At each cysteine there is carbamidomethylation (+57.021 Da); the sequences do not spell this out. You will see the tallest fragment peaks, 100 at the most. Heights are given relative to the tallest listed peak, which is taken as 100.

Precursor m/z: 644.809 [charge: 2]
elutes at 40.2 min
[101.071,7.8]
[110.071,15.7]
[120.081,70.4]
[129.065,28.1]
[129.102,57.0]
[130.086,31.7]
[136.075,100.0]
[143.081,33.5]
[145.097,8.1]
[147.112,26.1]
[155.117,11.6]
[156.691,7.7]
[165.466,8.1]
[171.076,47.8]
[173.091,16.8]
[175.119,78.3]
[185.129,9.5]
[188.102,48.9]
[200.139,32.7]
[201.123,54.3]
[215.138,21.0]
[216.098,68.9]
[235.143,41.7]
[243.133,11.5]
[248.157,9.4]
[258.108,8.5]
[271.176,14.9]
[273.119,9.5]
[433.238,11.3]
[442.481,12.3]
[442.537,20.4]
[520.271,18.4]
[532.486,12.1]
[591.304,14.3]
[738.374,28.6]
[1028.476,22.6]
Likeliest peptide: NTSTFFASNATK
Conf.: 99%
Modified residues: none
Calculated mass: 1287.6095 Da
Cleavages seen: 7 of 11
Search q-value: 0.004
Protein match: Aldehyde dehydrogenase (HMPREF9195_00087, A0AA87TFZ1)
Protein positions: 12-23
Measured neutral mass: 1287.603 Da
Stretches of unproven order: N1-T2, S3-F5, N9-A10
Identified fragments: imm. F = 120.08; y1-H2O = 129.10; y1-NH3 = 130.09; y1 = 147.11; a2 = 188.10; b2 = 216.10; y2 = 248.16; internal ASN = 273.12; y4 = 433.24; y5 = 520.27; y6 = 591.30; y7 = 738.37

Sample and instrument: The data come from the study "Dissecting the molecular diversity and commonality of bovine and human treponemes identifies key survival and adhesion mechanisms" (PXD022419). The sample: material: cell pellet. Proteolysis was carried out with trypsin. Instrument: Q Exactive.